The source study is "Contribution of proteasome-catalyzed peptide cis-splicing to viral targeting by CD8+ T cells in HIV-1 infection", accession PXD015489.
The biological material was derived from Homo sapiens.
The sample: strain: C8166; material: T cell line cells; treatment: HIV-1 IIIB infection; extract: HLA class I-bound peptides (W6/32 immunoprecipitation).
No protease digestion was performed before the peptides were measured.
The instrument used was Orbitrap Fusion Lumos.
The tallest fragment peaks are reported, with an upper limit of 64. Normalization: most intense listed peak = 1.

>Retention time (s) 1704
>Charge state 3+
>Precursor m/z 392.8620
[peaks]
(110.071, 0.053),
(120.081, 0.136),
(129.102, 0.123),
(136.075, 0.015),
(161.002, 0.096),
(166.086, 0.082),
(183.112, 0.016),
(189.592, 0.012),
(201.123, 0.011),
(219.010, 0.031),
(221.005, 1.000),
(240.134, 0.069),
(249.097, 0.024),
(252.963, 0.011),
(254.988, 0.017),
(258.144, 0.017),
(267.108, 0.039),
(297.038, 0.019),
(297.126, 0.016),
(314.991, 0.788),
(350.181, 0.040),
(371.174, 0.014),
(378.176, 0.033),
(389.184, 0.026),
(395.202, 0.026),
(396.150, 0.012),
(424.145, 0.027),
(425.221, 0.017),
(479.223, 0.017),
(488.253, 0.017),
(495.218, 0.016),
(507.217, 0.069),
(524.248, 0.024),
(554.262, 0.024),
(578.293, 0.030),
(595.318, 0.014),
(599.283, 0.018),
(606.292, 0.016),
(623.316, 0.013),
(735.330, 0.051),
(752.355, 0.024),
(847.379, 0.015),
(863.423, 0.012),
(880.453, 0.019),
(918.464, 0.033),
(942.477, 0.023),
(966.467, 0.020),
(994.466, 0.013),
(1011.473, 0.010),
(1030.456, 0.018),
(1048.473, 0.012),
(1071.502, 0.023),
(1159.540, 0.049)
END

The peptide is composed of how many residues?
Residues: 9.

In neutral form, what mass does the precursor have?
Neutral mass: 1175.564 Da; formula: (m/z − 1.00728) × 3.

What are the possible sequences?
1. KEHEVEKMF 99%

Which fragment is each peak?
imm. H 110.071, imm. F 120.081, y1 166.086, b3-NH3++ 189.592, b2-H2O 240.134, b2 258.144, y2 297.126, internal EKM-H2O 371.174, b3-NH3 378.176, internal EKM 389.184, b3 395.202, internal EHE 396.150, y3 425.221, internal VEKM 488.253, internal EHEV 495.218, b4-NH3 507.217, b4 524.248, y4 554.262, a5 595.318, b5-NH3 606.292, b5 623.316, b6-NH3 735.330, b6 752.355, b7-NH3 863.423, b7 880.453, b8-NH3 994.466, y8-H2O 1030.456, y8 1048.473

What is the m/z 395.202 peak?
The ion b3 gives the peak at m/z 395.202; it corresponds to the first 3 residues (KEH), charge 1+.

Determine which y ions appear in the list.
y1, y2, y3, y4 and y8.